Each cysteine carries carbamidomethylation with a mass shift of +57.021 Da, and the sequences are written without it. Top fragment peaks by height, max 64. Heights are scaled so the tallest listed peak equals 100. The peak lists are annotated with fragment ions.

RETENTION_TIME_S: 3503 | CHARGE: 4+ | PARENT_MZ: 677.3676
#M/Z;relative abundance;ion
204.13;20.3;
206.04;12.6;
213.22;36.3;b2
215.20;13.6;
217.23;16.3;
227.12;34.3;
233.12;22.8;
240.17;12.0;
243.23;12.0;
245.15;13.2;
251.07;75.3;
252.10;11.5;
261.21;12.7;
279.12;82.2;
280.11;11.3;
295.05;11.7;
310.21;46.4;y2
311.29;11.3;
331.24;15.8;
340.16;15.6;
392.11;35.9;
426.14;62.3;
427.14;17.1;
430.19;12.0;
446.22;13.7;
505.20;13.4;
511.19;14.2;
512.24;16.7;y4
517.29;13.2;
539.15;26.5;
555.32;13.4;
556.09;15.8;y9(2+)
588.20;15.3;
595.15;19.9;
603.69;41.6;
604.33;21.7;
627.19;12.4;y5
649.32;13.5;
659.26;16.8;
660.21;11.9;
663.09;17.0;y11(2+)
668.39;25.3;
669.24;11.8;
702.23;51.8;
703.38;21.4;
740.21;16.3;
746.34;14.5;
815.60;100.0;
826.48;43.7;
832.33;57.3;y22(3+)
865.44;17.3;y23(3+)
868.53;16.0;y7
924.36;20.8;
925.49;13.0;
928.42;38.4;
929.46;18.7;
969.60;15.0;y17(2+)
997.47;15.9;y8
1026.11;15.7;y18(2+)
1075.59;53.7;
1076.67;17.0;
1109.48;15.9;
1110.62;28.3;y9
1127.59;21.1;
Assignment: LVEEGKLTAQEALTLIEKLDSDYK (prob. 99%)
Chemical formula: C120H200N28O42; Calculated monoisotopic mass: 2705.4375 Da; Precursor mass error: +1.4 ppm; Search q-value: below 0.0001

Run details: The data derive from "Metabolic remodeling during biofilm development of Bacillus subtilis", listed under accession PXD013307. Biological source: Bacillus subtilis subsp. subtilis NCIB 3610 = ATCC 6051 = DSM 10. Recorded for this sample: strain: NCIB 3610; material: pellicle biofilm cells; time: 28 h. The sample was digested using trypsin. Fragmentation: HCD. Fragment m/z values are accurate only to about 0.5.